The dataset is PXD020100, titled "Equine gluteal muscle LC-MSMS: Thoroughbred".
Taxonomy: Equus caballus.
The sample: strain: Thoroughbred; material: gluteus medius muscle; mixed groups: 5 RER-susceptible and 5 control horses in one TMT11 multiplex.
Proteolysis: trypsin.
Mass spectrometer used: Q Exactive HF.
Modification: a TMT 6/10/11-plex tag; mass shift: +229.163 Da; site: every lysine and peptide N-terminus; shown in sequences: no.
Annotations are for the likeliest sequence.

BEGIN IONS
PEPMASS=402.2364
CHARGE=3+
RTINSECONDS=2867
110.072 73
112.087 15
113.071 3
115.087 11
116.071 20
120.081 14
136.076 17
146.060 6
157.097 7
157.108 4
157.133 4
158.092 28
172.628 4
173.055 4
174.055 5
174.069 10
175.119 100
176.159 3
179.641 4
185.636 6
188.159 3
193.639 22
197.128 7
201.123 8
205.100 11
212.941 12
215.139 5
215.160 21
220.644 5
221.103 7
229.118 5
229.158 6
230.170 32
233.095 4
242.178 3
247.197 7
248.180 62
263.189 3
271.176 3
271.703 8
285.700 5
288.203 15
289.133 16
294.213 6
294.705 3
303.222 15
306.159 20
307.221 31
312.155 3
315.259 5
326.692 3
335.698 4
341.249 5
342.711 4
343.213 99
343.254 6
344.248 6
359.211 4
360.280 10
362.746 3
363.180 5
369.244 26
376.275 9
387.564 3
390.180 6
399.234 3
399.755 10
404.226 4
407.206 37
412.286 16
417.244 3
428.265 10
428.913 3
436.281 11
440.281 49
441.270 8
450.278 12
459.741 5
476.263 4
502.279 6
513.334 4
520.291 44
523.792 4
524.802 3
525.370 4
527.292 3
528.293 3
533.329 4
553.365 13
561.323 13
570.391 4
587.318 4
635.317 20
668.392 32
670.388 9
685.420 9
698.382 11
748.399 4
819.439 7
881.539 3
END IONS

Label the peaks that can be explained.
  175.119 y1
  306.159 y2
  407.206 y3
  520.291 y4
  635.317 y5
  748.399 y6
  819.439 y7
  193.639 b1^2+
  229.158 b2^2+
  570.391 b3
  285.700 b3^2+
  685.420 b4
  343.213 b4^2+
  399.755 b5^2+
  450.278 b6^2+
  157.108 y1-H2O
  158.092 y1-NH3
  289.133 y2-NH3
  390.180 y3-NH3
  502.279 y4-H2O
  440.281 b2-NH3
  220.644 b2-NH3^2+
  553.365 b3-NH3
  668.392 b4-NH3
  881.539 b6-H2O
  441.270 b6-H2O^2+
  197.128 internal LT-H2O
  201.123 internal LD-CO
  205.100 internal TM-CO
  215.139 internal LT
  229.118 internal LD
  233.095 internal TM
  112.087 imm(R-NH3)
  230.170 tag ion

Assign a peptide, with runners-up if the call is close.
{"RALDLTMR": "99%"}

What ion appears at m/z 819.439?
That peak, m/z 819.439, is y7: the last 7 residues (ALDLTMR), charge 1+.

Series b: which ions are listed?
b1, b2, b3, b4, b5 and b6.

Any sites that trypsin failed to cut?
1, C-terminal to R1.

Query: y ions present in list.
y1, y2, y3, y4, y5, y6 and y7.